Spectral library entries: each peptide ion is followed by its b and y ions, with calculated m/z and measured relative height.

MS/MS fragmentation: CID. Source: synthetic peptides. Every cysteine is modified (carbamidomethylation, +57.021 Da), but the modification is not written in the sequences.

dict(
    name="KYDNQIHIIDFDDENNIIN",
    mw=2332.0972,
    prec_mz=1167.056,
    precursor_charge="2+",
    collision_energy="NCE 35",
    mzs=np.array([1974.883, 1926.919, 1860.840, 1812.876, 1746.797, 1684.818, 1617.754, 1571.734, 1502.727, 1434.675, 1387.700, 1321.591, 1240.632, 1208.507, 1125.605, 1101.029, 1093.480, 1044.487, 1012.521, 987.945, 946.411, 930.924, 899.437, 873.902, 842.912, 831.384, 809.381, 786.370, 762.378, 751.867, 716.357, 694.354, 649.294, 587.315, 563.306, 521.235, 473.272, 407.193, 359.229]),
    intensities=np.array([1, 3, 1, 1, 2, 1, 8, 8, 11, 1, 7, 4, 16, 2, 24, 100, 19, 70, 23, 18, 6, 4, 11, 1, 1, 4, 1, 1, 8, 1, 1, 1, 2, 1, 1, 1, 1, 3, 1]),
    ion=["b16", "y16", "b15", "y15", "b14", "y14", "b13", "y13", "b12", "y12", "b11", "y11", "b10", "y10", "b9", "b18(2+)", "y9", "b17(2+)", "b8", "b16(2+)", "y8", "b15(2+)", "b7", "b14(2+)", "y14(2+)", "y7", "b13(2+)", "y13(2+)", "b6", "b12(2+)", "y6", "b11(2+)", "b5", "y5", "b9(2+)", "b4", "y4", "b3", "y3"]
)

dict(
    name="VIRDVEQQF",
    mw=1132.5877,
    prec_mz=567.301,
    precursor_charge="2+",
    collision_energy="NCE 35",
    mzs=np.array([968.516, 921.442, 840.457, 765.341, 712.399, 650.314, 583.356, 551.246, 484.762, 461.225, 422.203, 420.732, 369.261, 294.145, 213.160, 166.086]),
    intensities=np.array([13, 6, 27, 7, 22, 1, 11, 5, 100, 1, 7, 10, 11, 9, 2, 2]),
    ion=["b8", "y7", "b7", "y6", "b6", "y5", "b5", "y4", "b8(2+)", "y7(2+)", "y3", "b7(2+)", "b3", "y2", "b2", "y1"]
)

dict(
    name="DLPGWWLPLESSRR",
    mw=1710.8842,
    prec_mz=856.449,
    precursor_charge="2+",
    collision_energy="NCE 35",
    mzs=np.array([1537.780, 1483.781, 1386.728, 1381.679, 1329.706, 1207.615, 1143.627, 1078.572, 965.488, 957.548, 868.435, 844.464, 798.936, 769.394, 755.351, 747.411, 742.394, 693.867, 665.357, 634.327, 572.317, 569.272, 505.284, 479.277, 422.735, 418.252, 383.193, 331.220, 326.171]),
    intensities=np.array([1, 1, 1, 1, 1, 1, 1, 1, 1, 1, 1, 3, 100, 1, 1, 1, 14, 5, 2, 1, 1, 1, 2, 1, 1, 1, 1, 1, 1]),
    ion=["b13", "y12", "y11", "b12", "y10", "b10", "y9", "b9", "b8", "y8", "b7", "y7", "y13(2+)", "b13(2+)", "b6", "y6", "y12(2+)", "y11(2+)", "y10(2+)", "y5", "y9(2+)", "b5", "y4", "y8(2+)", "y7(2+)", "y3", "b4", "y2", "b3"]
)

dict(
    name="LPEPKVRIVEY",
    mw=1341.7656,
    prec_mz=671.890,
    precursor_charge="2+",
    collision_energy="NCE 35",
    mzs=np.array([1229.689, 1161.699, 1132.636, 1032.656, 1003.594, 933.588, 906.541, 820.504, 778.446, 679.377, 664.403, 615.348, 581.353, 566.822, 565.334, 523.276, 516.832, 502.300, 467.298, 453.774, 437.239, 410.756, 410.192, 389.727, 340.192, 340.187, 311.124, 283.171, 211.144, 182.081]),
    intensities=np.array([2, 2, 16, 7, 100, 5, 5, 3, 12, 11, 1, 71, 45, 4, 2, 1, 18, 52, 11, 3, 1, 2, 1, 1, 15, 15, 2, 1, 4, 1]),
    ion=["y10", "b10", "y9", "b9", "y8", "b8", "y7", "b7", "y6", "y5", "b6", "y10(2+)", "b10(2+)", "y9(2+)", "b5", "y4", "b9(2+)", "y8(2+)", "b8(2+)", "y7(2+)", "b4", "b7(2+)", "y3", "y6(2+)", "y5(2+)", "b3", "y2", "b5(2+)", "b2", "y1"]
)

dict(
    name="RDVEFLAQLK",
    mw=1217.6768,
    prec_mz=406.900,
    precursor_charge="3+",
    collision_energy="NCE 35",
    mzs=np.array([959.495, 831.436, 760.399, 719.445, 647.315, 572.377, 500.246, 480.251, 474.282, 459.293, 424.747, 416.222, 388.255, 380.703, 371.204, 360.226, 324.161, 286.692, 272.135, 260.197, 250.627, 230.150, 186.106, 147.113]),
    intensities=np.array([1, 1, 4, 10, 66, 30, 45, 3, 2, 100, 2, 11, 42, 75, 26, 35, 12, 37, 1, 3, 7, 6, 1, 4]),
    ion=["b8", "b7", "b6", "y6", "b5", "y5", "b4", "b8(2+)", "y8(2+)", "y4", "y7(2+)", "b7(2+)", "y3", "b6(2+)", "b3", "y6(2+)", "b5(2+)", "y5(2+)", "b2", "y2", "b4(2+)", "y4(2+)", "b3(2+)", "y1"]
)

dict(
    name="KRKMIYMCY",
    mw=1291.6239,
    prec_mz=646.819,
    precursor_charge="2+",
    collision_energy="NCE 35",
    mzs=np.array([1164.536, 1111.557, 1008.435, 951.527, 880.340, 820.486, 749.300, 657.423, 636.216, 556.282, 544.339, 476.267, 473.152, 413.298, 410.747, 342.112, 329.215, 285.203, 182.081]),
    intensities=np.array([2, 1, 4, 41, 1, 28, 1, 21, 8, 100, 6, 13, 10, 3, 1, 29, 2, 2, 1]),
    ion=["y8", "b8", "y7", "b7", "y6", "b6", "y5", "b5", "y4", "b8(2+)", "b4", "b7(2+)", "y3", "b3", "b6(2+)", "y2", "b5(2+)", "b2", "y1"]
)

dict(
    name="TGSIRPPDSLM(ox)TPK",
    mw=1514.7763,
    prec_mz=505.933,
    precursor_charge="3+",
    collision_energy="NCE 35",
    mzs=np.array([1171.578, 1001.497, 911.458, 904.444, 824.426, 807.392, 707.872, 692.365, 685.343, 679.361, 636.816, 635.845, 612.346, 605.333, 586.292, 579.303, 515.294, 512.775, 501.252, 492.249, 456.233, 412.717, 404.199, 359.193, 355.203, 346.686, 345.213, 306.677, 303.170, 258.150, 246.108, 244.166, 173.110, 159.076, 147.113]),
    intensities=np.array([1, 1, 1, 1, 1, 1, 27, 6, 1, 100, 6, 33, 1, 2, 1, 34, 2, 1, 2, 10, 1, 1, 4, 2, 1, 5, 1, 1, 1, 1, 4, 1, 1, 6, 1]),
    ion=["b11", "y9", "b9", "y8", "b8", "y7", "y13(2+)", "y6", "b13(2+)", "y12(2+)", "b12(2+)", "y11(2+)", "b6", "y5", "b11(2+)", "y10(2+)", "b5", "b10(2+)", "y9(2+)", "y4", "b9(2+)", "b8(2+)", "y7(2+)", "b4", "b7(2+)", "y6(2+)", "y3", "b6(2+)", "y5(2+)", "b5(2+)", "b3", "y2", "y3(2+)", "b2", "y1"]
)

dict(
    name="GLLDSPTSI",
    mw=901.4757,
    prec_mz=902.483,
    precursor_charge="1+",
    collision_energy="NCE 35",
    mzs=np.array([845.461, 771.388, 732.377, 684.356, 619.293, 583.309, 504.266, 486.256, 417.234, 399.224, 320.182, 284.197]),
    intensities=np.array([1, 77, 23, 16, 10, 11, 27, 15, 100, 12, 2, 1]),
    ion=["y8", "b8", "y7", "b7", "y6", "b6", "y5", "b5", "y4", "b4", "y3", "b3"]
)